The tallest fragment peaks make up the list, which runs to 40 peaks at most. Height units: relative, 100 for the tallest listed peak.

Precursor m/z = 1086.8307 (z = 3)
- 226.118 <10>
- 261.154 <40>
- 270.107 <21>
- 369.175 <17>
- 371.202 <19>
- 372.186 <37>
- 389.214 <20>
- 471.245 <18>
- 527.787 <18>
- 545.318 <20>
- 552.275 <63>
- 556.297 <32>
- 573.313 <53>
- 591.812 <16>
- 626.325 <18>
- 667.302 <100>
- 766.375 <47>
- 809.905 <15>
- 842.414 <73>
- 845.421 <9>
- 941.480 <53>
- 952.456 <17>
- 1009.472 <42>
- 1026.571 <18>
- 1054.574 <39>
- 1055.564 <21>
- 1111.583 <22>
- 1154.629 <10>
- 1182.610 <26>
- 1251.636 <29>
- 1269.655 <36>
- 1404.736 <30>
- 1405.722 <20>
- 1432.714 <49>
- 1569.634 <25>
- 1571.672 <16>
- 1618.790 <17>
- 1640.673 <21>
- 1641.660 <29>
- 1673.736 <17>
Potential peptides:
- RPGYVPGDVLGASYWADNSDEGWVDYQNK (confidence 99%)
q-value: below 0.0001; From protein: Protein fucoxanthin chlorophyll a/c protein (PTTT1_LOCUS2598, A0A8J9T4S5); Organism: Phaeodactylum tricornutum; Neutral mass: 3257.470 Da
Assignments: 261.15 y2 | 389.21 y3 | 552.28 y4 | 667.30 y5 | 766.38 y6 | 952.46 y7 | 1009.47 y8 | 1569.63 y13 | 1640.67 y14 | 573.31 b5 | 842.41 b8 | 941.48 b9 | 471.25 b9^2 | 1054.57 b10 | 527.79 b10^2 | 1111.58 b11 | 556.30 b11^2 | 1182.61 b12 | 591.81 b12^2 | 1269.66 b13 | 1432.71 b14 | 1618.79 b15 | 809.91 b15^2 | 845.42 b16^2 | 371.20 y3-H2O | 372.19 y3-NH3 | 1251.64 b13-H2O | 626.33 b13-H2O^2 | 545.32 a5 | 1026.57 a10 | 1154.63 a12 | 270.11 internal-PGD | 369.18 internal-VPGD

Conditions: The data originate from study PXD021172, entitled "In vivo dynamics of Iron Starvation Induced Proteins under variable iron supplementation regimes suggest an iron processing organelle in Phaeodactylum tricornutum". The material is from Phaeodactylum tricornutum. Experimental condition: material: cells. The enzyme used for digestion was trypsin. The instrument in this experiment was Q Exactive Plus.